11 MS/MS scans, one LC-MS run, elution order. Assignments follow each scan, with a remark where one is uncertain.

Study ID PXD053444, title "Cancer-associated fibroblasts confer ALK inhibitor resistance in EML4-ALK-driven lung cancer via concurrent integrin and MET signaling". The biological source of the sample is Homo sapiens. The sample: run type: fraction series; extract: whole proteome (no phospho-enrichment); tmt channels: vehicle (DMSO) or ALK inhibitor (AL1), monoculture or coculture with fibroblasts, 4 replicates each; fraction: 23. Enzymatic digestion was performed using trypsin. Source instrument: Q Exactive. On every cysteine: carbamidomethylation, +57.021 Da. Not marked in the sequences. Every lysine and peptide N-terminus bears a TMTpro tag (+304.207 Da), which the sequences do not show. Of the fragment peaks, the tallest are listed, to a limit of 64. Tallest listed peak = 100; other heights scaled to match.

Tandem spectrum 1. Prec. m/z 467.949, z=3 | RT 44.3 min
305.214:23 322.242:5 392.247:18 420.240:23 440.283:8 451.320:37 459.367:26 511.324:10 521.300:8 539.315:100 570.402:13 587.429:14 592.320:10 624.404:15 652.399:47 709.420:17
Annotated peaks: 451.320: y(1) | 392.247: b(1) | 539.315: b(2) | 652.399: b(3) | 709.420: b(4) | 521.300: b(2)-H2O | 511.324: a(2) | 624.404: a(3) | 305.214: whole tag
Likeliest peptide: SFIGQNK (prob. 98%)
Calculated mass: 1400.8273 Da
Cleavages seen: 5 of 6

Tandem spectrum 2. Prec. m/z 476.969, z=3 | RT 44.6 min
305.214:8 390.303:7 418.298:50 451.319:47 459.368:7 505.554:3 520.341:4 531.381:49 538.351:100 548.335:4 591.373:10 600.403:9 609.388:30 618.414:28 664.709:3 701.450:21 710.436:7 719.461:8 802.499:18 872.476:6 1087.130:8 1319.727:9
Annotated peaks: 451.319: y(1) | 538.351: y(2) | 609.388: y(3) | 710.436: y(4) | 418.298: b(1) | 531.381: b(2) | 618.414: b(3) | 719.461: b(4) | 520.341: y(2)-H2O | 591.373: y(3)-H2O | 600.403: b(3)-H2O | 701.450: b(4)-H2O | 802.499: b(5)-H2O | 390.303: a(1) | 305.214: whole tag
Likeliest peptide: IISTTASK (prob. 99%)
Calculated mass: 1427.8845 Da
Cleavages seen: 7 of 7

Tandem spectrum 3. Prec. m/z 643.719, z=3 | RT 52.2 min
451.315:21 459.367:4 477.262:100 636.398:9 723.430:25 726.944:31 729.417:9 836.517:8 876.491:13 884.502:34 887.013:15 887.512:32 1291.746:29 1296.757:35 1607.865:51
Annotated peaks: 451.315: y(1) | 636.398: y(3) | 723.430: y(4) | 836.517: y(5) | 726.944: y(10) 2+ | 477.262: b(2) | 729.417: b(4)-NH3 | 876.491: b(5)-NH3
Likeliest peptide: GDLRFVTISGQK (prob. 90%)
Calculated mass: 1928.1340 Da
Cleavages seen: 5 of 11

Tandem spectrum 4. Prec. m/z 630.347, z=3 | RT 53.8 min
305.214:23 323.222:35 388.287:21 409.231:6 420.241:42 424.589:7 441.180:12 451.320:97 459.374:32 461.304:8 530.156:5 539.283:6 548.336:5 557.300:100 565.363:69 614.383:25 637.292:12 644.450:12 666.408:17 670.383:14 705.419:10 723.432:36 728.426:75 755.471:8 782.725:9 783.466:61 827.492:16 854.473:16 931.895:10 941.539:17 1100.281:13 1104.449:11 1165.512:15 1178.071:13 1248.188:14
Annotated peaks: 451.320: y(1) | 614.383: y(2) | 728.426: y(3) | 827.492: y(4) | 941.539: y(5) | 565.363: b(2) | 409.231: b(4) 2+ | 305.214: whole tag
Likeliest peptide: LFHDMNVNYK (prob. 99%)
Calculated mass: 1888.0162 Da
Cleavages seen: 7 of 9

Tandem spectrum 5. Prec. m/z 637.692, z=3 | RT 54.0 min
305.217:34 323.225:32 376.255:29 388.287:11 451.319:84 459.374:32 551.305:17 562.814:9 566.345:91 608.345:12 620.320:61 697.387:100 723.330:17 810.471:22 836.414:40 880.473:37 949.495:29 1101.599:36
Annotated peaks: 451.319: y(1) | 566.345: y(2) | 697.387: y(3) | 810.471: y(4) | 1101.599: b(7) | 551.305: b(7) 2+ | 305.217: whole tag
Likeliest peptide: RFSAATYLMDK (prob. 90%)
Calculated mass: 1910.0581 Da
Cleavages seen: 4 of 10

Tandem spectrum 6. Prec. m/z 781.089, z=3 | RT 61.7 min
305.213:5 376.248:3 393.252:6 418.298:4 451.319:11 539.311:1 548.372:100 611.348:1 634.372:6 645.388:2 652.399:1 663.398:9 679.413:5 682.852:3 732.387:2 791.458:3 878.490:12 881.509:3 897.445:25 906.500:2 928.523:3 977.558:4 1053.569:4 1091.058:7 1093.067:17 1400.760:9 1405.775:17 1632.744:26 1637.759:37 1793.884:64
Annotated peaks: 451.319: y(1) | 548.372: y(2) | 663.398: y(3) | 791.458: y(4) | 878.490: y(5) | 977.558: y(6) | 376.248: b(1) | 539.311: b(2) | 652.399: b(3) | 682.852: b(8) 2+ | 732.387: b(9) 2+ | 1793.884: b(12) | 897.445: b(12) 2+ | 645.388: y(3)-H2O | 906.500: b(5)-NH3 | 1053.569: b(6)-NH3 | 305.213: whole tag
Likeliest peptide: AYLRDFMYVSQDPK (prob. 99%)
Calculated mass: 2340.2433 Da
Cleavages seen: 9 of 13

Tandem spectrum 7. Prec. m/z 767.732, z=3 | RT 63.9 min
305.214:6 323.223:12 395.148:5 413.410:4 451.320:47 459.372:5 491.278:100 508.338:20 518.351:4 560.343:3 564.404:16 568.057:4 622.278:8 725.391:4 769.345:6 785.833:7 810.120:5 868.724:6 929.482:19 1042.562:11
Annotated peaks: 451.320: y(1) | 508.338: y(2) | 929.482: y(5) | 1042.562: y(6) | 491.278: b(2) | 725.391: b(4) | 560.343: a(3) | 395.148: internal PHC | 622.278: internal PHCLN | 769.345: internal PHCLNF | 305.214: whole tag
Likeliest peptide: ADPHCLNFLCNFGK (prob. 90%)
Calculated mass: 2300.1691 Da
Cleavages seen: 6 of 13

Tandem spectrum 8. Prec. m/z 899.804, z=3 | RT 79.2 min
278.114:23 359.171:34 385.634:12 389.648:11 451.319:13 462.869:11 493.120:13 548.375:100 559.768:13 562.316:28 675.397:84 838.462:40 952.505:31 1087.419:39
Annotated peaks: 451.319: y(1) | 548.375: y(2) | 562.316: b(3) | 675.397: b(4) | 838.462: b(5) | 952.505: b(6) | 278.114: internal YN | 359.171: internal PNF
Likeliest peptide: ADAIYNMIGYPNFIM(ox)DPK (prob. 60%); alternatively ADAIYNM(ox)IGYPNFIMDPK (prob. 25%)

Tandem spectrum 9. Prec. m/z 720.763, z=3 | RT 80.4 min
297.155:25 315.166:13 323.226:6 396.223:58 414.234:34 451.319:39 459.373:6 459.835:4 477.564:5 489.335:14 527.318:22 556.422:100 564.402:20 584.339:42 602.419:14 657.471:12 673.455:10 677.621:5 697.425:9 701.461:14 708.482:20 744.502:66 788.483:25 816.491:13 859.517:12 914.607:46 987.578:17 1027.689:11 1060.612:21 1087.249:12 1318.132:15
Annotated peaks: 451.319: y(1) | 564.402: y(2) | 701.461: y(3) | 816.491: y(4) | 1060.612: y(6) | 489.335: b(2) | 602.419: b(3) | 673.455: b(4) | 788.483: b(5) | 859.517: b(6) | 987.578: b(7)
Likeliest peptide: ALLADAQLMLDHLK (prob. 99%)
Calculated mass: 2159.2633 Da
Cleavages seen: 11 of 13

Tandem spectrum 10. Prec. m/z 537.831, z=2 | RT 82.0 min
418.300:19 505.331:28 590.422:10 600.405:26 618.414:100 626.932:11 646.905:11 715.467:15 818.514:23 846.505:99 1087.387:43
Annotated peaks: 418.300: b(1) | 505.331: b(2) | 618.414: b(3) | 715.467: b(4) | 846.505: b(5) | 600.405: b(3)-H2O | 590.422: a(3) | 818.514: a(5)
Likeliest peptide: LSLPMPI (prob. 98%)
Calculated mass: 1073.6479 Da
Cleavages seen: 5 of 6

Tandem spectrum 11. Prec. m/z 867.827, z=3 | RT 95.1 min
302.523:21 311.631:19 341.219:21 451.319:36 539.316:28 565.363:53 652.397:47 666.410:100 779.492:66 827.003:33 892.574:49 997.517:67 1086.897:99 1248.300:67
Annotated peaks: 451.319: y(1) | 565.363: y(2) | 666.410: y(3) | 779.492: y(4) | 892.574: y(5) | 539.316: b(2) | 652.397: b(3) | 997.517: b(6) | 341.219: internal LNL
Likeliest peptide: SFLSEELGSEVLNLLTNK (prob. 90%)
Calculated mass: 2600.4558 Da
Cleavages seen: 8 of 17